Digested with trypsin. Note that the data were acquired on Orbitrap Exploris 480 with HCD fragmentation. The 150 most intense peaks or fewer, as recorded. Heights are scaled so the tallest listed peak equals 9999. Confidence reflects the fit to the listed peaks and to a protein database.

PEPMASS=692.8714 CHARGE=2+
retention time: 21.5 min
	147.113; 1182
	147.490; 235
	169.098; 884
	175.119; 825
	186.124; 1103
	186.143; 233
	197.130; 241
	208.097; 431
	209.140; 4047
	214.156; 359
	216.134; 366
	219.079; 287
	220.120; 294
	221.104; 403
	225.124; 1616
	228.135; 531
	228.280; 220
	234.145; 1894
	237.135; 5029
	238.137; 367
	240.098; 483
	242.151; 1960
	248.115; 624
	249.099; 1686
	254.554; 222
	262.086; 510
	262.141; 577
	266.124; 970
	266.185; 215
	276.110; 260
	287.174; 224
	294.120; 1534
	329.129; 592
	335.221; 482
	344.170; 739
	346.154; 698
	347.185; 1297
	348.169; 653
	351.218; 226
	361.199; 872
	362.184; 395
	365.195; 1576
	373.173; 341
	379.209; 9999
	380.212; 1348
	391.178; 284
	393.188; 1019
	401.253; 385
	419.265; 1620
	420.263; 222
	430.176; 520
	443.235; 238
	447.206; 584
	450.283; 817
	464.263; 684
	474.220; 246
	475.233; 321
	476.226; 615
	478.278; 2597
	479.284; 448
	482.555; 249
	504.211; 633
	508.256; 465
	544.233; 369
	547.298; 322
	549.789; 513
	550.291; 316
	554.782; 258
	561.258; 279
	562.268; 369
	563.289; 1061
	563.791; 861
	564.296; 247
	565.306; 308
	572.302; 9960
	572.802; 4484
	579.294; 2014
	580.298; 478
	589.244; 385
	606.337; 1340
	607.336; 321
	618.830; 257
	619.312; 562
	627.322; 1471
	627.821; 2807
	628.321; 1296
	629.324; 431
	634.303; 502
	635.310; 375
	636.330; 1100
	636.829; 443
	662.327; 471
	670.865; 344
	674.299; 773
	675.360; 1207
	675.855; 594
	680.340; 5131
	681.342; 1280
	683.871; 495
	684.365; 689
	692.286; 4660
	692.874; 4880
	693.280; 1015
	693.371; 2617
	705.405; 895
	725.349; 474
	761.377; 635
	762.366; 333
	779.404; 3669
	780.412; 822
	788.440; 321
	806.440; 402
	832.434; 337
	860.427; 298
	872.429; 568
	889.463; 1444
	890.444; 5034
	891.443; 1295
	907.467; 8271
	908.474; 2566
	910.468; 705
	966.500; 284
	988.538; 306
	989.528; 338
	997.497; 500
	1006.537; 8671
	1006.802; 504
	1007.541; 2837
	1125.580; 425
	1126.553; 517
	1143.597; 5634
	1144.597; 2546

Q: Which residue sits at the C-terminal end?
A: That is lysine (K).

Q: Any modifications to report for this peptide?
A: Yes, the peptide is modified: carbamidomethylation on C8 and carbamidomethylation on K9.

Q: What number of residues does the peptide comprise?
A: 11 residues long.

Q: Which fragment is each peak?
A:
y1 147.113
y2 234.145
y3 419.265
y4 579.294
y5 680.340
y6 779.404
y7 907.467
y8 1006.537
y9 1143.597
y9^2 572.302
y10^2 636.330
b2 242.151
b3 379.209
b4 478.278
b5 606.337
b6 705.405
y2-H2O 216.134
y3-H2O 401.253
y4-NH3 562.268
y5-H2O 662.327
y7-H2O 889.463
y7-NH3 890.444
y9-H2O 1125.580
y10-H2O^2 627.322
y10-NH3^2 627.821
b2-NH3 225.124
b3-H2O 361.199
b3-NH3 362.184
b7-H2O 788.440
b8-NH3^2 475.233
a2 214.156
a3 351.218
a4 450.283
precursor-H2O^2 683.871
precursor-NH3^2 684.365
precursor^2 692.874
int. HV-CO 209.140
int. VQ 228.135
int. HV 237.135
int. TC[Carbamidomethyl] 262.086
int. QH 266.124
int. C[Carbamidomethyl]K[Carbamidomethyl] 346.154
int. QHV 365.195
int. TC[Carbamidomethyl]K[Carbamidomethyl] 447.206
int. HVQV 464.263
int. HV isotope 238.137
b3 isotope 380.212
b4 isotope 479.284
y9^2 isotope 572.802
y4 isotope 580.298
b5 isotope 607.336
y10-NH3^2 isotope 628.321
y10^2 isotope 636.829
y5 isotope 681.342
precursor^2 isotope 693.371
y6 isotope 780.412
y7-NH3 isotope 891.443
y7 isotope 908.474
y8 isotope 1007.541
y9 isotope 1144.597

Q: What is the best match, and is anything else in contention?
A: IQHVQVTC[Carbamidomethyl]K[Carbamidomethyl]SK
P(correct): 0.90

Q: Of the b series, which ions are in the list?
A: b2, b3, b4, b5 and b6.